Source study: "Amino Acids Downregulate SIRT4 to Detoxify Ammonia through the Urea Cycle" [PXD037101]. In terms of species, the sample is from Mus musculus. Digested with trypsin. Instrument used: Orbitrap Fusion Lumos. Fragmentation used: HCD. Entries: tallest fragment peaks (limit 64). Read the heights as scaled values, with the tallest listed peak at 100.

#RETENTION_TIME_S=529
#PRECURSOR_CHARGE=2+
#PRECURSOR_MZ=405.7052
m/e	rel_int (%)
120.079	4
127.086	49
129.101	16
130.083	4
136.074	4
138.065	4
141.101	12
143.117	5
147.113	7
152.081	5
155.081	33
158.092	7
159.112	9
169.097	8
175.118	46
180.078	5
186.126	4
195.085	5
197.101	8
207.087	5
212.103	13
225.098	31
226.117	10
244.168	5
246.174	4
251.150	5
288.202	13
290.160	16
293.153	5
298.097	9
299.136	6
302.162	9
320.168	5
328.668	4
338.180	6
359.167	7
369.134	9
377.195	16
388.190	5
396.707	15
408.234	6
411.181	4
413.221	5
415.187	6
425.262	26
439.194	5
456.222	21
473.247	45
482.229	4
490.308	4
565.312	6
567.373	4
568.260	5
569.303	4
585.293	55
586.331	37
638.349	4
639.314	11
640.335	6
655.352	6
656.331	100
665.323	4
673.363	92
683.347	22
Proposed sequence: GPAC[Carbamidomethyl]HLR (99%)
Calculated monoisotopic mass: 809.3966 Da; Precursor error: -1.0 ppm; Share of listed intensity explained: 46%; Bond coverage: 6 of 6; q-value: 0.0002; Protein's organism: Mus musculus; Measured neutral mass: 809.396 Da; Order not shown by the fragments: none
Ion assignments: 127.086 (a2), 141.101 (internal-PA-CO), 155.081 (b2), 158.092 (y1-NH3), 169.097 (internal-PA), 175.118 (y1), 226.117 (b3), 251.150 (internal-HL), 288.202 (y2), 293.153 (y4++), 298.097 (internal-C[Carbamidomethyl]H), 328.668 (y5++), 369.134 (internal-AC[Carbamidomethyl]H), 377.195 (y6++), 408.234 (y3-NH3), 411.181 (internal-C[Carbamidomethyl]HL), 425.262 (y3), 568.260 (y4-NH3), 585.293 (y4), 656.331 (y5)